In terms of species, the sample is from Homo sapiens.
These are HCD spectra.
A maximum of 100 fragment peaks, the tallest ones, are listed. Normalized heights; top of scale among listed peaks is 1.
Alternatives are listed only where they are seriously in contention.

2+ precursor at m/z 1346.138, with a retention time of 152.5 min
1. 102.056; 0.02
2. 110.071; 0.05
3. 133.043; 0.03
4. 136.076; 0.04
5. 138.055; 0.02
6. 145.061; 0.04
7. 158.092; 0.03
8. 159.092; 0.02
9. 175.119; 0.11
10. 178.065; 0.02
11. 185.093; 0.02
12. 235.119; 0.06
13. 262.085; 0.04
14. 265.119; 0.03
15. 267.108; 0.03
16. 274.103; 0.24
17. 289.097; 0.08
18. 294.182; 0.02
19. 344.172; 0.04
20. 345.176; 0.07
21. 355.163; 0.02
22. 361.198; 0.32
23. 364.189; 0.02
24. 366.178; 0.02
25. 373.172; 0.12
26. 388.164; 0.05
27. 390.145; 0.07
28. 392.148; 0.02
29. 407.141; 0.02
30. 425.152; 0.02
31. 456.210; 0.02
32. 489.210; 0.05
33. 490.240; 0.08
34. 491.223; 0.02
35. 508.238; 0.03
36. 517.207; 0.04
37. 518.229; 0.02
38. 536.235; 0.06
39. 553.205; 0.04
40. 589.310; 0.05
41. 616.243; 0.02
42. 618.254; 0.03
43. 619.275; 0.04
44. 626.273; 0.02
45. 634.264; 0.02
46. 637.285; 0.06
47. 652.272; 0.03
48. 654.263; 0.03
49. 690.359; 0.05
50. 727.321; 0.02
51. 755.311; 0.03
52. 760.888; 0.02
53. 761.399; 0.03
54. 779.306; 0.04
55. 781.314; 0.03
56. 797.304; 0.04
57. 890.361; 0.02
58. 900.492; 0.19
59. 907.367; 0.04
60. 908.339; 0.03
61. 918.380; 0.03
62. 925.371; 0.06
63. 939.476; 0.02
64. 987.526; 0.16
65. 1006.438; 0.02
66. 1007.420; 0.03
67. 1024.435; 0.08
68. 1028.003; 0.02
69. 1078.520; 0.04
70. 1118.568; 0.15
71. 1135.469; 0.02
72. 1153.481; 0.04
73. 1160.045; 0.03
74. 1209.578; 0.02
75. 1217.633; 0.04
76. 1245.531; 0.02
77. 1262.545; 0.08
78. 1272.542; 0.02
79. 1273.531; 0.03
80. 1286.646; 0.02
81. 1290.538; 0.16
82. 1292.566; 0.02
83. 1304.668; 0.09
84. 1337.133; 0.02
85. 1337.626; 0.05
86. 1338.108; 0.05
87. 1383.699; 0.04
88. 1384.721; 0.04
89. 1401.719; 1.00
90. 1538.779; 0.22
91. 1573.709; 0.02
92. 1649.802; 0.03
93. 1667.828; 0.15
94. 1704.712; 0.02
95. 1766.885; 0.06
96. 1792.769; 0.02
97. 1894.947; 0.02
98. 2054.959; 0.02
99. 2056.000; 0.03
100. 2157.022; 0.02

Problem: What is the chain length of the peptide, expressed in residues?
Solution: 23 amino acid residues.

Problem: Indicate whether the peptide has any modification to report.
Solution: Yes: carbamidomethylation on C7.

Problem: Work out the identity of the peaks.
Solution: 102.06 = E immonium, 110.07 = H immonium, 133.04 = C(cam) immonium, 136.08 = Y immonium, 145.06 = b2, 158.09 = y1-NH3, 159.09 = W immonium, 175.12 = y1, 185.09 = internal PS, 235.12 = internal HP, 262.09 = internal TC[+57.0215], 265.12 = internal YT, 267.11 = internal EH, 274.10 = b3, 289.10 = internal C[+57.0215]Q, 344.17 = y2-NH3, 345.18 = a4, 355.16 = b4-H2O, 361.20 = y2, 364.19 = internal VYT, 366.18 = internal VEH, 373.17 = b4, 388.16 = internal C[+57.0215]QV, 390.15 = internal TC[+57.0215]Q, 407.14 = internal YTC[+57.0215]-H2O, 425.15 = internal YTC[+57.0215], 489.21 = internal TC[+57.0215]QV, 490.24 = y3, 508.24 = a5, 517.21 = internal C[+57.0215]QVE, 518.23 = b5-H2O, 536.24 = b5, 553.21 = internal YTC[+57.0215]Q, 589.31 = y4, 619.28 = b6-H2O, 637.29 = b6, 690.36 = y5, 760.89 = y13-H2O++, 779.31 = b7-H2O, 900.49 = y7, 907.37 = b8-H2O, 908.34 = b8-NH3, 925.37 = b8, 987.53 = y8, 1006.44 = b9-H2O, 1007.42 = b9-NH3, 1024.44 = b9, 1028.00 = y17++, 1078.52 = y18++, 1118.57 = y9, 1135.47 = b10-H2O, 1153.48 = b10, 1160.05 = y19++, 1209.58 = y20++, 1217.63 = y10, 1262.55 = a11, 1272.54 = b11-H2O, 1286.65 = y11-H2O, 1290.54 = b11, 1304.67 = y11, 1337.13 = prec-H2O++, 1337.63 = prec-NH3++, 1383.70 = y12-H2O, 1401.72 = y12, 1538.78 = y13, 1573.71 = b14, 1649.80 = y14-H2O, 1667.83 = y14, 1766.89 = y15, 1894.95 = y16, 2054.96 = y17

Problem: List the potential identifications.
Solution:
1. SGEVYTC[+57.0215]QVEHPSVMSPLTVEWR: confident, 99%

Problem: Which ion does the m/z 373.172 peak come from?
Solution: m/z 373.172 corresponds to b4, i.e. the first 4 residues (SGEV), charge 1+.

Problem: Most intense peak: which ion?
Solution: The peak at m/z 1401.719 comes from y12, that is, the last 12 residues (PSVMSPLTVEWR), charge 1+.